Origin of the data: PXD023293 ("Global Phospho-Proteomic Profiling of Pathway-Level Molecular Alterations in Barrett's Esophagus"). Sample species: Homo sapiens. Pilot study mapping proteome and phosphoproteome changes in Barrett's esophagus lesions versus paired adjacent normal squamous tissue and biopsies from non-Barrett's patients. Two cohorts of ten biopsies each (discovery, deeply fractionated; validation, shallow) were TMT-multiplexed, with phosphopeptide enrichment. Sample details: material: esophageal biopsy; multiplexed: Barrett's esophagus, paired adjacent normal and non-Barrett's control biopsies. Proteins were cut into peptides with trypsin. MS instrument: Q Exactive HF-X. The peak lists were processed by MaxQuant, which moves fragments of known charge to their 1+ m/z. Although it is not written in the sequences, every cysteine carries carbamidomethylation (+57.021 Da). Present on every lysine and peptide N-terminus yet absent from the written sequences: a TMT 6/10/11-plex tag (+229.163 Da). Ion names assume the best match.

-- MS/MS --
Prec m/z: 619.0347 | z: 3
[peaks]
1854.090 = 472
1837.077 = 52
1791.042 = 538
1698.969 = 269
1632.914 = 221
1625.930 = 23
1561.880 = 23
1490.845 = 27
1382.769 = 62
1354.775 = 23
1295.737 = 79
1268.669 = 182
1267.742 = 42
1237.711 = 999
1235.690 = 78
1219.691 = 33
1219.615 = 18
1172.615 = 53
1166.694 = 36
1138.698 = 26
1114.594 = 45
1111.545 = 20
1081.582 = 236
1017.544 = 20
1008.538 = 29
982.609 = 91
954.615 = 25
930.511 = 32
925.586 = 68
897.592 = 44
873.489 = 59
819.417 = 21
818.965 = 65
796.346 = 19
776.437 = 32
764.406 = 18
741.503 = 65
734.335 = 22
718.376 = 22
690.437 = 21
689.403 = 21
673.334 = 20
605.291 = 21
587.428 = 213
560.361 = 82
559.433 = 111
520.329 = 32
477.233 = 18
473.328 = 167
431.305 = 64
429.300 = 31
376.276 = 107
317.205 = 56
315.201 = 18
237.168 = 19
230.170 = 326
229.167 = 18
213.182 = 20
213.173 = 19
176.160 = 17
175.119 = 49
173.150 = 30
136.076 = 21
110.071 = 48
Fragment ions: 230.170 whole tag, 237.168 y2^2+, 376.276 y1, 473.328 y2, 559.433 a1, 560.361 y3, 587.428 b1, 689.403 y4, 741.503 b3, 776.437 y5, 873.489 y6, 897.592 a5, 925.586 b5, 930.511 y7, 954.615 a6, 982.609 b6, 1017.544 y8, 1114.594 y9, 1138.698 a8, 1166.694 b8, 1267.742 a9, 1268.669 y11, 1295.737 b9, 1354.775 a10, 1382.769 b10
Proposed sequence: KPGPSGPSESPK
Confidence: 99%
Modifications: only the fixed ones | Formula: C74[13C]12H142N17[15N]3O24 | Calculated monoisotopic mass: 1854.0819 Da | Error: +0.2 ppm | Intensity explained: 34% | Bonds covered: 10 of 11 | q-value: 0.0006 | Protein's organism: Homo sapiens | Measured neutral mass: 1854.082 Da | Residues whose order the peaks leave open: P2-G3